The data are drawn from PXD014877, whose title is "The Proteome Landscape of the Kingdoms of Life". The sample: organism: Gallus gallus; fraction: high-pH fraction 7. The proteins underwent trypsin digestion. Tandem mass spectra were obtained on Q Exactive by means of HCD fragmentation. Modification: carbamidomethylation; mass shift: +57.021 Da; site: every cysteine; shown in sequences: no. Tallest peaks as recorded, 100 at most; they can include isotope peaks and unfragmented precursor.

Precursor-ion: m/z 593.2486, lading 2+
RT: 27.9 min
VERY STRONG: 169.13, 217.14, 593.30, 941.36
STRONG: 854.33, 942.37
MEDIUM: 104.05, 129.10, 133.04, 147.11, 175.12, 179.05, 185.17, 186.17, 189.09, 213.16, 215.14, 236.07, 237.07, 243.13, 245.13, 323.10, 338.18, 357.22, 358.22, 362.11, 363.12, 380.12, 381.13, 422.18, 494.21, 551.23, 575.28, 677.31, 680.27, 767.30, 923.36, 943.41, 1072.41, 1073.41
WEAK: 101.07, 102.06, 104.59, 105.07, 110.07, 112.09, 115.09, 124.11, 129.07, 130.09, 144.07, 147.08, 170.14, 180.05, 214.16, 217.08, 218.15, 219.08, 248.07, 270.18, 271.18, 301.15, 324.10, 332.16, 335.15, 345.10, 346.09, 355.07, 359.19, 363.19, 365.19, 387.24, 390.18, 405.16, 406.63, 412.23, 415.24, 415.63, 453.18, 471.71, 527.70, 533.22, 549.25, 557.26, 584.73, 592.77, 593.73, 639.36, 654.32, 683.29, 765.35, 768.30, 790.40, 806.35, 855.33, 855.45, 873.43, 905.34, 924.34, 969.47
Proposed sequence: LMSSSEESCR (confidence 99%)
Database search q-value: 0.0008
Neutral mass: 1184.483 Da
Residues whose order the peaks leave open: none
Assignments:
102.06,immonium E
104.05,immonium M
112.09,immonium R-NH3
133.04,immonium C(cam)
175.12,y1
189.09,int(SE-CO)
217.08,int(SE)
217.14,a2
219.08,int(MS)
245.13,b2
248.07,int(SC)
335.15,y2
405.16,y3-NH3
422.18,y3
527.70,y9-H2O++
533.22,y4-H2O
551.23,y4
584.73,prec-NH3++
680.27,y5
767.30,y6
768.30,y6 iso1
854.33,y7
923.36,y8-H2O
924.34,y8-NH3
941.36,y8
942.37,y8 iso1
1072.41,y9
1073.41,y9 iso1